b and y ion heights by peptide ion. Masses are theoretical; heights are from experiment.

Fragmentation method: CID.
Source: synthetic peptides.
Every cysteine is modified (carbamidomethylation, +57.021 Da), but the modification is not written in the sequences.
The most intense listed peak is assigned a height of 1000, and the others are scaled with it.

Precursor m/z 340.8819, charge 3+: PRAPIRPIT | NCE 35
120.066;80 (y1)
211.629;20 (b4++)
254.161;90 (b2)
268.171;20 (b5++)
325.198;30 (b3)
330.202;30 (y3)
346.222;80 (b6++)
394.748;30 (b7++)
451.290;1000 (b8++)
486.303;50 (y4)

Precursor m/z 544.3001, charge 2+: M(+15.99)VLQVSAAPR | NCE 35
175.119;50 (y1)
247.111;390 (b2)
272.172;520 (y2)
343.209;450 (y3)
360.195;640 (b3)
414.246;270 (y4)
421.248;50 (y8++)
470.782;10 (y9++)
488.254;300 (b4)
501.278;1000 (y5)
587.322;480 (b5)
600.346;650 (y6)
674.354;120 (b6)
728.405;860 (y7)
745.391;180 (b7)
816.428;350 (b8)
841.489;850 (y8)
913.481;10 (b9)
940.557;20 (y9)

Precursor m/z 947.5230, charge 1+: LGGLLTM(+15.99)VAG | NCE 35
341.218;10 (b4)
393.180;30 (y4)
454.302;30 (b5)
494.228;140 (y5)
555.350;80 (b6)
607.312;50 (y6)
702.385;270 (b7)
720.396;30 (y7)
777.417;60 (y8)
801.454;1000 (b8)
834.439;20 (y9)
872.491;990 (b9)

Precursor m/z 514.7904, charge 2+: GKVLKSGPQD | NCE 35
186.124;330 (b2)
285.192;220 (b3)
359.156;110 (y3)
384.242;10 (b8++)
398.276;390 (b4)
416.178;40 (y4)
422.232;20 (y8++)
448.272;350 (b9++)
486.280;50 (y9++)
503.210;200 (y5)
526.371;130 (b5)
613.403;60 (b6)
631.305;410 (y6)
670.425;90 (b7)
744.389;830 (y7)
767.477;70 (b8)
843.457;1000 (y8)
895.536;10 (b9)

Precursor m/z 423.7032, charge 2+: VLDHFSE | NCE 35
148.060;220 (y1)
213.160;290 (b2)
235.092;110 (y2)
328.187;20 (b3)
350.177;30 (b6++)
374.169;20 (y6++)
382.161;60 (y3)
465.246;50 (b4)
519.220;20 (y4)
612.314;140 (b5)
634.247;1000 (y5)
699.346;490 (b6)
747.331;210 (y6)